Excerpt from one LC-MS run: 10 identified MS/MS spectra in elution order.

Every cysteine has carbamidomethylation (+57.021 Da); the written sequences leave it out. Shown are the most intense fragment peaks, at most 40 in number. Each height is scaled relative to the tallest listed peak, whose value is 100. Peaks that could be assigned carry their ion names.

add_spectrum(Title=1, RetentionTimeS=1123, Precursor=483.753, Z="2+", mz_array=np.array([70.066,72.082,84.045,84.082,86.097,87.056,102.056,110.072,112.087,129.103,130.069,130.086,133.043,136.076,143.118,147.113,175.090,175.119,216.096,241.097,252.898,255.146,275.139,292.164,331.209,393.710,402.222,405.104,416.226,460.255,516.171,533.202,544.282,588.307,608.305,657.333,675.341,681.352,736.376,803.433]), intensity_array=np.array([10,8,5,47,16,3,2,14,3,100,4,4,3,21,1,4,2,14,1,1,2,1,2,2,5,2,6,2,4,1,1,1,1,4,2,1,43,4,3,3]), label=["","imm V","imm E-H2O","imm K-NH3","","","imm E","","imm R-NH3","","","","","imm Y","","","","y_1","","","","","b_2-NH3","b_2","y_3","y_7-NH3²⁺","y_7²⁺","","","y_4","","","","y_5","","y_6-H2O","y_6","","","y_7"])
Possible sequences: {"YKSQEGVR": "high"}

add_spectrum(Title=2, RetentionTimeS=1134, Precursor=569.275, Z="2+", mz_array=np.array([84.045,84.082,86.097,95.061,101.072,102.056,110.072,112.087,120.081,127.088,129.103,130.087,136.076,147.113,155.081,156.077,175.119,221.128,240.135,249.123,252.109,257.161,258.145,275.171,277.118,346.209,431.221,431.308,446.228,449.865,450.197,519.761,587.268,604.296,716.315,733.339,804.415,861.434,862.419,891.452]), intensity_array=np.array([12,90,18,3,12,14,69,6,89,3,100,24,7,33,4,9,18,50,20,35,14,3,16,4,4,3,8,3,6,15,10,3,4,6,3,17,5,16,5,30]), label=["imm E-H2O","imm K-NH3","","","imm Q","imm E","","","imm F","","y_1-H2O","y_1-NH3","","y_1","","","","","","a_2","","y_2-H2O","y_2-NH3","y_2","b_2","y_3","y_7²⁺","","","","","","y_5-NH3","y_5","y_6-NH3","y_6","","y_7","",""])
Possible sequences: {"FEKEEEAQK": "high"}

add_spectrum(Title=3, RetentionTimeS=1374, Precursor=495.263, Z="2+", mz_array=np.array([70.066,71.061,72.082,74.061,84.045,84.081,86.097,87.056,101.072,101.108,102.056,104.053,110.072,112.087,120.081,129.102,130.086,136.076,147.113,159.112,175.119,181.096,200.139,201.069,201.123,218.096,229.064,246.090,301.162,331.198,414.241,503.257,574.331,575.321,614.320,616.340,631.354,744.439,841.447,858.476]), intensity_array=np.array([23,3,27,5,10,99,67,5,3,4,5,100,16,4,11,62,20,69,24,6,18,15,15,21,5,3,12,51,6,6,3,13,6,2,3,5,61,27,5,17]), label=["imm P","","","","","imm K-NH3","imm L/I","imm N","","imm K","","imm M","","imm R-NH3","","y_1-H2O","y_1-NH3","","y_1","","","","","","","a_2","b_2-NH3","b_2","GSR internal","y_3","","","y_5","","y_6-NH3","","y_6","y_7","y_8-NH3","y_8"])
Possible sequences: {"MNIGSRPSK": "high"}

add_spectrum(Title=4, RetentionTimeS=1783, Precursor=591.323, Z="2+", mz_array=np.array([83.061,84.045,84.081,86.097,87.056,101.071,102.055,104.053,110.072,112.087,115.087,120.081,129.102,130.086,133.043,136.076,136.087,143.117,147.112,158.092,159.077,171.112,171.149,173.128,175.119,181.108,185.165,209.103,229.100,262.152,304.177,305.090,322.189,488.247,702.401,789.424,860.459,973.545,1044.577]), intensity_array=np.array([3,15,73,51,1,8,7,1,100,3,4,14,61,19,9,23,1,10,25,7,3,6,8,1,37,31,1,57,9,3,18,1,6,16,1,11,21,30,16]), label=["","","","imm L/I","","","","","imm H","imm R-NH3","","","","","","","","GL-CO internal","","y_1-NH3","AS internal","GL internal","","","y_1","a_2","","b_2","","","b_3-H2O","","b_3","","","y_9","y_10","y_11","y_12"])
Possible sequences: {"HALASSAAAGGLR": "high"}

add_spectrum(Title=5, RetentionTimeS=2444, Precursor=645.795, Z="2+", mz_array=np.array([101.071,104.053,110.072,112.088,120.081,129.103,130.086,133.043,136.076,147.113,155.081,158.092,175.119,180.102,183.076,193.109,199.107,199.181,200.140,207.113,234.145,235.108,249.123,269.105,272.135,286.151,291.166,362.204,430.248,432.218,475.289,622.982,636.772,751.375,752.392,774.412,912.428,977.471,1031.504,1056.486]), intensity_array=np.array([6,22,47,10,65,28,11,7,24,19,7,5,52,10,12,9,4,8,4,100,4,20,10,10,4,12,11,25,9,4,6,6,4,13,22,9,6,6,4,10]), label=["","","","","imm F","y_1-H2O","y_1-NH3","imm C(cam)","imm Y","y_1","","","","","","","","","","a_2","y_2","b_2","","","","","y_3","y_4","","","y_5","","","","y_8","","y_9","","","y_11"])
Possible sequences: {"SFGSCGGYIAGSK": "high"}

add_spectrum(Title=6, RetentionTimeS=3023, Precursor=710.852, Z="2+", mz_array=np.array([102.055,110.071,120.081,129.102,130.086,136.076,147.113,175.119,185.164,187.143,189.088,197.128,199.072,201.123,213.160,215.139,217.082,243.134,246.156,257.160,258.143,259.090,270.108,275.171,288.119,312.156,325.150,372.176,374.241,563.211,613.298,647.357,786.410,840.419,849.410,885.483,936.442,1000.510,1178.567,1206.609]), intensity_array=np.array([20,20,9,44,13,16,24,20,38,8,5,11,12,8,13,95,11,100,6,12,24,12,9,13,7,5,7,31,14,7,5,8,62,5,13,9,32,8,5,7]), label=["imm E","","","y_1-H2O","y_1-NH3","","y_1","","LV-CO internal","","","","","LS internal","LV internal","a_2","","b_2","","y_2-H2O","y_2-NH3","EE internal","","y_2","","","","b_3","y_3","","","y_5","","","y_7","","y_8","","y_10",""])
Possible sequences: {"LEELSSDCLVQK": "high"}

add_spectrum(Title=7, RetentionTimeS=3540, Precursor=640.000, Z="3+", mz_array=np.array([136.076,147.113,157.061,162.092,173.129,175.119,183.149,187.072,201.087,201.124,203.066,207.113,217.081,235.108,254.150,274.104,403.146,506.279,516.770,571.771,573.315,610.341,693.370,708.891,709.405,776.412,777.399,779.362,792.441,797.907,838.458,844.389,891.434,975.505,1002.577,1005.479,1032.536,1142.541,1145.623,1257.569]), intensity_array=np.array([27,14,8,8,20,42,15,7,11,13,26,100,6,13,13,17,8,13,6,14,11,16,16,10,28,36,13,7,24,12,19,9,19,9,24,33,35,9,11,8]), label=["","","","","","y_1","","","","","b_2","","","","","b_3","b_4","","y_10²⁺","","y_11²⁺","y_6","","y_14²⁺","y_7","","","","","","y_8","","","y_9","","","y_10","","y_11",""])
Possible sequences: {"SDAEVATVIGHEVGHAVAR": "high"}

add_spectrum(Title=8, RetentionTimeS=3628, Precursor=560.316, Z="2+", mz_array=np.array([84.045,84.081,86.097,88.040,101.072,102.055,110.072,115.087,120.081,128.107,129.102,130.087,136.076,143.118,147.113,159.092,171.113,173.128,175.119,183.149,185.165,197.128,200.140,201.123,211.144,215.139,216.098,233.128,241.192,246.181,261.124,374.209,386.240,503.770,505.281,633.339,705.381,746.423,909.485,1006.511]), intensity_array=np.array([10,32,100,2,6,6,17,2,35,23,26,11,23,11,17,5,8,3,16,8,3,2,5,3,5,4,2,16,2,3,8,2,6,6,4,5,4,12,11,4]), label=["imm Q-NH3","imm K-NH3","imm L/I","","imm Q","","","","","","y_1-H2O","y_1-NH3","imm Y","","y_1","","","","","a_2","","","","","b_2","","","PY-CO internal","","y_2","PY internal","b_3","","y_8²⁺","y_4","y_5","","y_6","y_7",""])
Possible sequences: {"LPYLQCVVK": "high"}

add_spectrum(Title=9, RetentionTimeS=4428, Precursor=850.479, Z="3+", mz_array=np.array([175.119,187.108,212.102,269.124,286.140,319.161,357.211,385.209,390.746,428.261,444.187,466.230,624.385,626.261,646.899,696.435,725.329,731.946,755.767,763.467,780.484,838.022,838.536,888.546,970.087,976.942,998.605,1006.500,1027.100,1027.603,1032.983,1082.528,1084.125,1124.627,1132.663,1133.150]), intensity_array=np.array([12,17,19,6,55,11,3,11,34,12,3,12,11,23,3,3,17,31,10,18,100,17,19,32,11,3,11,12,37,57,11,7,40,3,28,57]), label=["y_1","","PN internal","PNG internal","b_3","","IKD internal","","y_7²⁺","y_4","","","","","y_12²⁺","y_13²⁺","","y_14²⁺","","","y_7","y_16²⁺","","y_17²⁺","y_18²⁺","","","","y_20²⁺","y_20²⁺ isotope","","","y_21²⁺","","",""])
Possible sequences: {"GDLPNGGYTLVAVVGIKDPVRPGVR": "high"}
Apparently also in the isolation window: GIDVVLNDESNRETPAIVCFGDK [z=3] - y_3 319.161, b_4 385.209, y_4 466.230, y_5 626.261, y_6 725.329, y_9 1006.500

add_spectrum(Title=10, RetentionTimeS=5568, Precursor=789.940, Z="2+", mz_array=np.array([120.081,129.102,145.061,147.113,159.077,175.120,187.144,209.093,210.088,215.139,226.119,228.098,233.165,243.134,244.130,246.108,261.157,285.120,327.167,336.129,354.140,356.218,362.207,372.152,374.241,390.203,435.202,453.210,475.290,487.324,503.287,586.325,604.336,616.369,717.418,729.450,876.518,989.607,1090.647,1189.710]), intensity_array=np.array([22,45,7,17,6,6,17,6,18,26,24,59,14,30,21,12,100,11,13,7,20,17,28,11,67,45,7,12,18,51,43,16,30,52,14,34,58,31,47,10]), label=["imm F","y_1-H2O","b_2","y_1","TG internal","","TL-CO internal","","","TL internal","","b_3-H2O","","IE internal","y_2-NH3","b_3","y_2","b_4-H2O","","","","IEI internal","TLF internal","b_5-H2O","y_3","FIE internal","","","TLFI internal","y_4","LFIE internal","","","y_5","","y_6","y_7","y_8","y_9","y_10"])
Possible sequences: {"GSTGSVTLFIEILNK": "high"}

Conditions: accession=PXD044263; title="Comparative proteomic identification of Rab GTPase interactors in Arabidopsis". The sample analysed here came from Arabidopsis thaliana. Sample details: strain: Col-0; material: roots; treatment: naphthyl acetic acid; dose: 5 µM; time: 3 days after treatment (17 days growth); medium: 0.3x Murashige and Skoog, 1% sucrose, liquid; extract: anti-GFP co-immunoprecipitation of crosslinked microsomes. The peptides result from digestion with trypsin. Instrument = Q Exactive.